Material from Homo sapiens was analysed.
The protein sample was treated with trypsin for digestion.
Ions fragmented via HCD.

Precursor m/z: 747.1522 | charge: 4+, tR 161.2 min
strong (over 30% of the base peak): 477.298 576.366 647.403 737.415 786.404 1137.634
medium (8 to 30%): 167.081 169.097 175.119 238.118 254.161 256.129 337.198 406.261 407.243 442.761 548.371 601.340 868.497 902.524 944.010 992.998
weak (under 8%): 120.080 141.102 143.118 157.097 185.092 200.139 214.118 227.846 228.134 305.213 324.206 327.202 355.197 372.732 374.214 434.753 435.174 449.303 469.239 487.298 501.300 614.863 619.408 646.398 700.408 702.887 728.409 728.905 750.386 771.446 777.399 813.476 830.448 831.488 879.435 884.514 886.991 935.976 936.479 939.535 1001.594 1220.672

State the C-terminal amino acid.
R, arginine.

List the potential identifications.
(+304.21)-TAVAPSAVNLADPRT(+79.97)PTAPAVNLAGAR (very strong)

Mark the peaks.
y(1) at 175.119, y(4) at 374.214, y(5) at 487.298, y(6) at 601.340, y(7) at 700.408, y(8) at 771.446, y(9) at 868.497, y(9)²⁺ at 434.753, y(10) at 939.535, y(12) at 1137.634, y(15)²⁺ at 786.404, y(17)²⁺ at 879.435, y(18)²⁺ at 935.976, y(19)²⁺ at 992.998, b(1) at 406.261, b(2) at 477.298, b(3) at 576.366, b(4) at 647.403, b(6) at 831.488, b(7) at 902.524, b(8) at 1001.594, y(13)-H3PO4 at 1220.672, y(15)-H3PO4²⁺ at 737.415, y(15)-H2O²⁺ at 777.399, y(17)-H3PO4²⁺ at 830.448, y(18)-H3PO4²⁺ at 886.991, y(19)-H3PO4²⁺ at 944.010, b(6)-H2O at 813.476, b(7)-H2O at 884.514, a(2) at 449.303, a(3) at 548.371, a(4) at 619.408, int(AP-CO) at 141.102, int(PS-CO) at 157.097, int(PS-H2O) at 167.081, int(AP) at 169.097, int(PS) at 185.092, int(NL-CO) at 200.139, int(VN) at 214.118, int(NL) at 228.134, int(APS-H2O) at 238.118, int(PR) at 254.161, int(APS) at 256.129, int(VNL) at 327.202, int(VAPS) at 355.197, int(PRT(+79.97)) at 435.174, int(PSAVN) at 469.239, whole tag at 305.213, y(18)²⁺ 13C at 936.479

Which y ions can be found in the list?
y1, y4, y5, y6, y7, y8, y9, y10, y12, y15, y17, y18 and y19.

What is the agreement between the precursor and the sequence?
A theoretical m/z of 747.1515 puts the error at +0.9 ppm.